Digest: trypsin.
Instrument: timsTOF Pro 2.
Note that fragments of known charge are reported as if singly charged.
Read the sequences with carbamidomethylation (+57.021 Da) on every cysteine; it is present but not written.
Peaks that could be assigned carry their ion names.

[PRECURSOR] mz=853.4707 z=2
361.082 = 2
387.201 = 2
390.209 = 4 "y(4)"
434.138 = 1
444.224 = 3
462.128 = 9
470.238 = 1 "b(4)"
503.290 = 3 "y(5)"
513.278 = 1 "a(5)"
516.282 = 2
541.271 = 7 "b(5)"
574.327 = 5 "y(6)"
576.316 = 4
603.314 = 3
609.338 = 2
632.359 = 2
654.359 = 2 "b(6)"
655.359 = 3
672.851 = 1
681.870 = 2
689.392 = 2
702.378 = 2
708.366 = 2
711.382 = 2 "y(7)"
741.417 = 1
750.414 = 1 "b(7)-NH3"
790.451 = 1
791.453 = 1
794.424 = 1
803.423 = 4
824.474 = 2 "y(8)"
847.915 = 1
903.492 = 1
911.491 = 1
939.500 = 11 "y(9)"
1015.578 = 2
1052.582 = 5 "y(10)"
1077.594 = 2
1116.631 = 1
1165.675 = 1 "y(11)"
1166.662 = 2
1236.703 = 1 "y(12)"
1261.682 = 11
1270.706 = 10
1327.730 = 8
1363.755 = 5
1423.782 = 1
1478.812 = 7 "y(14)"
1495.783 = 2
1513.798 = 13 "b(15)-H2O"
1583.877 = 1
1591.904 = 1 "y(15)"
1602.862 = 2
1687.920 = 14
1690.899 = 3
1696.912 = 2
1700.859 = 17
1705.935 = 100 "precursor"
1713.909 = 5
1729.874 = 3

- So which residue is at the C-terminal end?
  R, that is, arginine.

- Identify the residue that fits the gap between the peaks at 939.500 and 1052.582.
  gap=113.082; residue=leucine or isoleucine (L/I); residue mass=113.084

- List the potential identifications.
  NLNQALLDLHALGSAR (confidence 99%)

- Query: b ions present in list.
  b4, b5 and b6.

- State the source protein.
  Ferritin light chain 1 (Ftl1, P29391), residues 106 to 121; the same sequence is also encoded elsewhere (other genes: 5).